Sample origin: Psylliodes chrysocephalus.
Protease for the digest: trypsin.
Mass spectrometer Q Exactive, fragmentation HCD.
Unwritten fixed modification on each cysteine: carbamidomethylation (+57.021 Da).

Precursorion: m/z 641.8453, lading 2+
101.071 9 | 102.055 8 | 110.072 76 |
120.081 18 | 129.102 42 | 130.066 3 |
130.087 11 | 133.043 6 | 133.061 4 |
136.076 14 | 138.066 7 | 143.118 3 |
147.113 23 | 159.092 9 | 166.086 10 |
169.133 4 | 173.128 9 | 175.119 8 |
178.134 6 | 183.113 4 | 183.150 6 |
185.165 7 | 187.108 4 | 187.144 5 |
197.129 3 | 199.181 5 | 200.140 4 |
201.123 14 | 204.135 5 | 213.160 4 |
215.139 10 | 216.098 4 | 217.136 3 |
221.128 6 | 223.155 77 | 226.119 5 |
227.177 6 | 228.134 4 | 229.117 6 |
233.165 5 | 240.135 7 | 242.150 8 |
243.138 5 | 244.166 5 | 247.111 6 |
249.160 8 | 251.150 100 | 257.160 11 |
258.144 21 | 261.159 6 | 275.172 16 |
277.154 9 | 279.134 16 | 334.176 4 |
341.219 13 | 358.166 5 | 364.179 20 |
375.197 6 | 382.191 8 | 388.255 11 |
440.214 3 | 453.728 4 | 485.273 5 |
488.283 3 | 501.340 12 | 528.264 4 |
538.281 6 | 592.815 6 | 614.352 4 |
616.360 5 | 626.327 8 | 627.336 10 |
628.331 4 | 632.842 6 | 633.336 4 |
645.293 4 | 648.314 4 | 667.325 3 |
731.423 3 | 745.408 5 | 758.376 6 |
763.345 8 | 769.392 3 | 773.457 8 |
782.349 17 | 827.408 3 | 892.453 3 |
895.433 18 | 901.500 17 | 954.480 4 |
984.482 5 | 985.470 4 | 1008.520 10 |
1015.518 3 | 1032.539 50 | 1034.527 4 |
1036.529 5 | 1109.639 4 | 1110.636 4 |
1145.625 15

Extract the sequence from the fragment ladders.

Precursor: m/z 641.8453; charge: 2+; neutral mass: 1281.676 Da.

The y ladder begins at 19.018 (water plus a proton) and is read from the C-terminus:
y1 147.113: +128.095 = K
y2 275.172: +128.059 = Q
y3 388.255: +113.083 = L/I
y4 501.340: +113.085 = L/I
y6 745.408: +244.068 = maybe D + E; order not shown
y? 901.500: +156.092 = maybe R, or G + V; order not shown
y? 1032.539: +131.039 = M
y? 1145.625: +113.086 = L/I
Delta (MH+ - last y): 137.06 = H

Start at 1.007 (a proton) and follow the b series from the N-terminus:
b2 251.150: +250.143 = maybe H + L/I; order not shown
b3 382.191: +131.041 = M
b? 538.281: +156.090 = maybe R, or G + V; order not shown
b? 667.325: +129.044 = E
b? 782.349: +115.024 = D
b? 895.433: +113.084 = L/I
b? 1008.520: +113.087 = L/I
End of the b ladder to MH+ - H2O: 256.15 = maybe K + Q; order not shown

Putting the steps together: HLM(156.090 Da)EDLLQK. This is not a full sequence. L = Leu or Ile.

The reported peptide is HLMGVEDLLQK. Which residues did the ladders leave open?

156.090 Da is GV, whose residues add up to 156.090.
The peptide's calculated mass is 1281.675 Da.

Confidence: 0.99
Identified fragments: Q immonium at 101.071, E immonium at 102.055, H immonium at 110.072, y1-H2O+ at 129.102, y1-NH3+ at 130.087, y1+ at 147.113, int LL-CO at 199.181, int VE-CO at 201.123, a2+ at 223.155, int LL at 227.177, int VE at 229.117, int LQ at 242.150, b2+ at 251.150, y2-H2O+ at 257.160, y2-NH3+ at 258.144, y2+ at 275.172, b3-H2O+ at 364.179, b3+ at 382.191, y3+ at 388.255, y4+ at 501.340, b5+ at 538.281, precursor-H2O++ at 632.842, precursor-NH3++ at 633.336, b6+ at 667.325, y6+ at 745.408, b7+ at 782.349, b8+ at 895.433, y8+ at 901.500, b9+ at 1008.520, y9-NH3+ at 1015.518, y9+ at 1032.539, y10+ at 1145.625